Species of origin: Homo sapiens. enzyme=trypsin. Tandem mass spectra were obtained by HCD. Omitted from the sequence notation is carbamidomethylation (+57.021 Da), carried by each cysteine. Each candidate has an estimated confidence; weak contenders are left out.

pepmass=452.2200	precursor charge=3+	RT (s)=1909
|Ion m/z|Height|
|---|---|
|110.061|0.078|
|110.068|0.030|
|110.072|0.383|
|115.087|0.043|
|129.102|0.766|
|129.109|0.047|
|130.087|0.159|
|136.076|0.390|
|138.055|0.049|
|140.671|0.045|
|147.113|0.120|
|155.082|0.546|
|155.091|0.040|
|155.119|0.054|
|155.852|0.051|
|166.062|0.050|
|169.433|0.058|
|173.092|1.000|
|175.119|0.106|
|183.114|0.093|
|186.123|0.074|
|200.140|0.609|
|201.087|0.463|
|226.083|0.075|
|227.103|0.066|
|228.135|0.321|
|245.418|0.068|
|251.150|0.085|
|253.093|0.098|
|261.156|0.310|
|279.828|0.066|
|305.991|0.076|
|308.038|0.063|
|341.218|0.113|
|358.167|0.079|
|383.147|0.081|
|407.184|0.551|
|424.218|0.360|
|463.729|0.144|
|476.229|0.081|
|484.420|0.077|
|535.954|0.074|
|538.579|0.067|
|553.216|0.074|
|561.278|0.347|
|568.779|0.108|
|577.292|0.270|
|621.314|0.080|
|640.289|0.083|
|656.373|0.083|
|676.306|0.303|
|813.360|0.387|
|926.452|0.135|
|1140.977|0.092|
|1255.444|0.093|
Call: AENLLHDHYGGK as its M+1 isotope, probability 0.70; alternatively AEN[Deamidated]LLHDHYGGK, probability 0.20
Protein match: GDP-fucose protein O-fucosyltransferase 2 (POFUT2, Q9Y2G5); Position in protein: 220-231; Taxon: Homo sapiens; Observed mass: 1353.638 Da (M+1 peak)
Identified fragments for the leading candidate: 147.113 -> y1 | 261.156 -> y3 | 424.218 -> y4 | 561.278 -> y5 | 676.306 -> y6 | 813.360 -> y7 | 407.184 -> y7 2+ | 926.452 -> y8 | 463.729 -> y8 2+ | 577.292 -> y10 2+ | 201.087 -> b2 | 129.102 -> y1-H2O | 130.087 -> y1-NH3 | 186.123 -> y2-H2O | 568.779 -> y10-NH3 2+ | 173.092 -> a2 | 200.140 -> int(NL-CO) | 228.135 -> int(NL) | 251.150 -> int(LH) | 253.093 -> int(HD) | 341.218 -> int(NLL) | 553.216 -> int(HDHY) | 110.072 -> Imm-H | 136.076 -> Imm-Y